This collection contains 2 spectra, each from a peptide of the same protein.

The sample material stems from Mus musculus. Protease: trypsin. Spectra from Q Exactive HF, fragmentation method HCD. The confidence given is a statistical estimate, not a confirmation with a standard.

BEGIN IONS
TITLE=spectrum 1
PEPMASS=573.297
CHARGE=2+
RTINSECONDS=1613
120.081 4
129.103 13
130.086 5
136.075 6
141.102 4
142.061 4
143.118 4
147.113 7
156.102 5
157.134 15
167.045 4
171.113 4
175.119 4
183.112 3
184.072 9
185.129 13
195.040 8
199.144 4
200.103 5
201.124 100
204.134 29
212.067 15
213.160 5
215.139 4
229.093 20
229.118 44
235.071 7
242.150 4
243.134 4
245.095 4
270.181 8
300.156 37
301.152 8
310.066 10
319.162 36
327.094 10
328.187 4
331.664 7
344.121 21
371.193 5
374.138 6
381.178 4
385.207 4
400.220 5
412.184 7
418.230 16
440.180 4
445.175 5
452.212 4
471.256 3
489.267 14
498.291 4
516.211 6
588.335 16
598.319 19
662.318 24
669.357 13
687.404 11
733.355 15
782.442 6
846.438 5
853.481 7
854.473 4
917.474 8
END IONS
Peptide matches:
1. DIALAPM[Oxidation]EAAK - 99%
Fragment assignments: 147.113 y(1)+ | 418.230 y(4)+ | 662.318 y(6)+ | 331.664 y(6)++ | 733.355 y(7)+ | 846.438 y(8)+ | 917.474 y(9)+ | 229.118 b(2)+ | 300.156 b(3)+ | 129.103 y(1)-H2O+ | 130.086 y(1)-NH3+ | 400.220 y(4)-H2O+ | 598.319 y(6)-CH4SO+ | 669.357 y(7)-CH4SO+ | 782.442 y(8)-CH4SO+ | 853.481 y(9)-CH4SO+ | 201.124 a(2)+ | 374.138 int PM[Oxidation]E | 445.175 int APM[Oxidation]E | 516.211 int PM[Oxidation]EAA

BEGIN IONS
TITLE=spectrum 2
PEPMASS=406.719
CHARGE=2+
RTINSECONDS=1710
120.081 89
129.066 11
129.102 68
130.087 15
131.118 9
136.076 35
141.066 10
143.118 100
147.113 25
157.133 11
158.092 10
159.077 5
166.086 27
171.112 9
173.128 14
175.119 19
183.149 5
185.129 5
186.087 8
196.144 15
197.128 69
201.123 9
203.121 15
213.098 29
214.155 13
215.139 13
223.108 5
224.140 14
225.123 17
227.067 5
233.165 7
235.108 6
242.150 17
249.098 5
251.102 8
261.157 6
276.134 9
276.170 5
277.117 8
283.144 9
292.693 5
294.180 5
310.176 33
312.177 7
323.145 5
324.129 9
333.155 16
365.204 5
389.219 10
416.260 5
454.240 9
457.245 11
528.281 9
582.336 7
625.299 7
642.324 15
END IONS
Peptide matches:
1. GLNAFYK - 98%
Fragment assignments: 147.113 y(1)+ | 310.176 y(2)+ | 457.245 y(3)+ | 528.281 y(4)+ | 642.324 y(5)+ | 171.112 b(2)+ | 129.102 y(1)-H2O+ | 130.087 y(1)-NH3+ | 625.299 y(5)-NH3+ | 143.118 a(2)+ | 333.155 int NAF | 120.081 immonium F | 136.076 immonium Y

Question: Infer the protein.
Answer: Solute carrier family 25 member 3 (Slc25a3, Q8VEM8).

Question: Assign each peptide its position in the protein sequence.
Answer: DIALAPMEAAK (172-182), GLNAFYK (207-213).

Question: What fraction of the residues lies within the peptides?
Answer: Of 357 residues, they cover 18 (5%).